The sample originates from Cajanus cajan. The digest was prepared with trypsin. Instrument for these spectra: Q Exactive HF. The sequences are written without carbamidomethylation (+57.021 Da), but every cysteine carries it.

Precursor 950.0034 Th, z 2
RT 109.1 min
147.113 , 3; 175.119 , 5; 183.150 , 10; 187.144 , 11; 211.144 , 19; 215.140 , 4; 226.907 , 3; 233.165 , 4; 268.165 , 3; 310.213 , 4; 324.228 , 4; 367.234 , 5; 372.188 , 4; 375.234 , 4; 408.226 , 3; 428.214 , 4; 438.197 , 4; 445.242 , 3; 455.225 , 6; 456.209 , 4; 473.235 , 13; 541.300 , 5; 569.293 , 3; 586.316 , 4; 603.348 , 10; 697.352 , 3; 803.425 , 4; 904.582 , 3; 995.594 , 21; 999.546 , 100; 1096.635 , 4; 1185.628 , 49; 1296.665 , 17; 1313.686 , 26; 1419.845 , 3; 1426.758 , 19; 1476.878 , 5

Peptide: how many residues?
17 residues long.

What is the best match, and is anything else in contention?
TGSNLLQWPVAEVESLR
Confidence in the match: 99%

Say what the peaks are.
999.546 y9, 1185.628 y10, 1313.686 y11, 1426.758 y12, 1296.665 b12, 473.235 b5, 603.348 y5, 455.225 b5-H2O, 175.119 y1, 372.188 int. GSNL, 586.316 b6, 456.209 b5-NH3, 803.425 y7, 375.234 y3, 268.165 int. PVA, 569.293 b6-NH3, 697.352 b7-NH3, 445.242 a5

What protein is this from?
Acid beta-fructofuranosidase (KK1_001611, A0A151SKX1), residues 425 to 441; the same sequence is also encoded elsewhere (other genes: 1).

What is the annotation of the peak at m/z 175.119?
That's y1 at m/z 175.119, in other words the last residue (R), charge 1+.